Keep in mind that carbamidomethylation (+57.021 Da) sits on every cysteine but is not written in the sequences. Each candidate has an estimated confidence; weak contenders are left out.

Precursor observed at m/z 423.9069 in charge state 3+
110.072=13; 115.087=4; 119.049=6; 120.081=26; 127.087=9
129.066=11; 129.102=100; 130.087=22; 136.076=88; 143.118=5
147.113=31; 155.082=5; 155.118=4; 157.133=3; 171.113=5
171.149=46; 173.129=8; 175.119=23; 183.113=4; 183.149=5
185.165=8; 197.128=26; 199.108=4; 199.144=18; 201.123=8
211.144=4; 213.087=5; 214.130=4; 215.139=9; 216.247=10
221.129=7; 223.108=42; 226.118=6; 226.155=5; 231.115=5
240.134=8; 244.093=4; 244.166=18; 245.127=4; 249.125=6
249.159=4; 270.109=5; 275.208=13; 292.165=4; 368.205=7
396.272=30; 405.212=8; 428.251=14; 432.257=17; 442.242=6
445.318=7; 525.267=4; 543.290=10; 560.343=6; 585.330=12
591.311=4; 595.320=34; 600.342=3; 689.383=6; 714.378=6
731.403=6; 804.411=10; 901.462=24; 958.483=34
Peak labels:
  129.10 y1-H2O
  130.09 y1-NH3
  147.11 y1
  171.15 a2
  199.14 b2
  270.11 internal GPD
  275.21 y2
  445.32 y4
  560.34 y5
  689.38 y6
  804.41 y7
  901.46 y8
  958.48 y9
Matches:
1) VVIGPDEN[+0.9840]GIKK, secure
Precursor error: +1.0 ppm
Matched intensity: 36%
Backbone bonds with an ion: 9 of 11
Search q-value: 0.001
Taxon: Brachypodium distachyon
Stretches of unproven order: G9-I10

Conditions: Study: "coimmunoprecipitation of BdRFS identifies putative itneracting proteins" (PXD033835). The sample originates from Brachypodium distachyon. Experimental condition: material: leaf; health: healthy; extract: co-immunoprecipitation eluate, in-gel trypsin digest. Protein cleavage by trypsin. Tandem mass spectra were obtained on Q Exactive HF. Fragments with a clear isotope pattern were recalculated as singly charged ions.